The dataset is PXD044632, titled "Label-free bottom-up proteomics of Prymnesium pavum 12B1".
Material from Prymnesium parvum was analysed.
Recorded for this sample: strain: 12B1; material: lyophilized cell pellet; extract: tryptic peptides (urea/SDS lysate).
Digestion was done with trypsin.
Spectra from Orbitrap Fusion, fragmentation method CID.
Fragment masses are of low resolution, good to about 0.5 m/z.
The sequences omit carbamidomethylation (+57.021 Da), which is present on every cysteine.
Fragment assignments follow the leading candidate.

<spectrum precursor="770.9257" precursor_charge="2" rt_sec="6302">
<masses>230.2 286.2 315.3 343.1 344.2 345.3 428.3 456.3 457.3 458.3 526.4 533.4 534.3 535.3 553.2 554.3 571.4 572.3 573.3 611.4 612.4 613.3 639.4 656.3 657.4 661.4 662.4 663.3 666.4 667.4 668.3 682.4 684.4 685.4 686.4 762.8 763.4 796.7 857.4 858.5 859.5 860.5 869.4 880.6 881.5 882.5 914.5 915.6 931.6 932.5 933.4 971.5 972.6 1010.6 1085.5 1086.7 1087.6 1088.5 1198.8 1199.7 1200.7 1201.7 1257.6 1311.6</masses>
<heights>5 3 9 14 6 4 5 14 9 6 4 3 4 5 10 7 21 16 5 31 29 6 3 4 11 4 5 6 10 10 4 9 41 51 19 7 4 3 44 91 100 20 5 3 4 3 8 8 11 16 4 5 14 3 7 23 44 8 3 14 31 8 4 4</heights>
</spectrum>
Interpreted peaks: y3 345.3, y5 533.4, y7 661.4, y9 857.4, y11 1085.5, y12 1198.8, y13 1311.6, b3 230.2, b4 343.1, b5 456.3, b6 571.4, b7 684.4, b9 880.6, y11-H2O^2+ 534.3, b6-H2O 553.2, b7-H2O 666.4, b7-NH3 667.4, b8-H2O 763.4, a4 315.3, a5 428.3, b7-NH3 iso1 668.3
Top candidate: TGAIIDIPVGAGMLGR
Confidence: confident, 99%
Modifications: none
Intensity explained: 25%
Protein: ATP synthase subunit alpha (AB1Y20_004605, A0AB34IZR1)
Protein positions: 161-176
Organism: Prymnesium parvum